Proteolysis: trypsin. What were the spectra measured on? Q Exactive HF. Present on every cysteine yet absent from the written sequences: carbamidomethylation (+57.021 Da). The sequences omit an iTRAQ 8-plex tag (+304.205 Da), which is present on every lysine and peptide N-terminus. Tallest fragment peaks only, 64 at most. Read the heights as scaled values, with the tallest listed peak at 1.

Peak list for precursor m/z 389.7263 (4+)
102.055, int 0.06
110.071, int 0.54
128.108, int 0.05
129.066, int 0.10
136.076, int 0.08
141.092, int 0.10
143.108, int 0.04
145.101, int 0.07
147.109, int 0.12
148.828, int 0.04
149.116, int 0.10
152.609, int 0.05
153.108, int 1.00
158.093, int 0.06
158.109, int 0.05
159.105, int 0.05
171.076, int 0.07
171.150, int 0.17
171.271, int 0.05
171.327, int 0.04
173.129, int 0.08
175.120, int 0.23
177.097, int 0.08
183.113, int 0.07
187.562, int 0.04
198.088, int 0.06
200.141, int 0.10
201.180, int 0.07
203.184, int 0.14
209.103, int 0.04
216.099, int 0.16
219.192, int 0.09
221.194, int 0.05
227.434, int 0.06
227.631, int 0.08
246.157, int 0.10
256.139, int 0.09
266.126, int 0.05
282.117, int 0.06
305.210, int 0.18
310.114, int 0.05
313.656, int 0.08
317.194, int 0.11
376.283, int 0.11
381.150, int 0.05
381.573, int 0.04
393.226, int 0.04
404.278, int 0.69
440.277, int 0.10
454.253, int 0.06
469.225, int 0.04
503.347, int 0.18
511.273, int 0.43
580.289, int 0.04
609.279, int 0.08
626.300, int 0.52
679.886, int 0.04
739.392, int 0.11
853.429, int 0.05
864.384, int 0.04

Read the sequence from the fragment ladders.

Given a precursor m/z of 389.7263 and a charge of 4+, the neutral mass equals 1554.876 Da.

y series, C-terminal residue first, counted from water plus a proton (19.018):
y1 175.120: +156.102 = R
y2 246.157: +71.037 = A
y3 317.194: +71.037 = A
y4 454.253: +137.059 = H
y5 511.273: +57.020 = G
y6 626.300: +115.027 = maybe D
y7 739.392: +113.092 = L/I
y8 853.429: +114.037 = N
Last y ion to whole peptide (MH+): 702.45 = residues not identified by this step

b series, read from the N-terminus, beginning at a proton (1.007):
b1 404.278: +403.271 = V with the terminal +304.21
b2 503.347: +99.069 = V

b 503.347 plus y 853.429 differs from the neutral mass plus two protons by 200.11 = possibly L/I + S, or T + V

From these steps alone: VV[gap 200.11]NL[gap 115.027]GHAAR. Leu and Ile weigh the same, so both are written L.

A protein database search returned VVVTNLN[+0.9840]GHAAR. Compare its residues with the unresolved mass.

VT weighs 200.116, for the gap of 200.11.
N[+0.9840] weighs 115.027, for the gap of 115.027.
The peptide's calculated mass is 1554.878 Da.

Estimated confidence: almost certain
Interpreted peaks: 110.071 is Imm-H; 158.093 is y1-NH3; 175.120 is y1; 198.088 is TN-H2O internal; 209.103 is HA internal; 216.099 is TN internal; 227.631 is y4 2+; 246.157 is y2; 256.139 is y5 2+; 266.126 is GHA internal; 310.114 is N[+0.9840]GH internal; 313.656 is y6 2+; 317.194 is y3; 376.283 is a1; 381.150 is N[+0.9840]GHA internal; 404.278 is b1; 454.253 is y4; 469.225 is y9-NH3 2+; 503.347 is b2; 511.273 is y5; 609.279 is y6-NH3; 626.300 is y6; 739.392 is y7; 853.429 is y8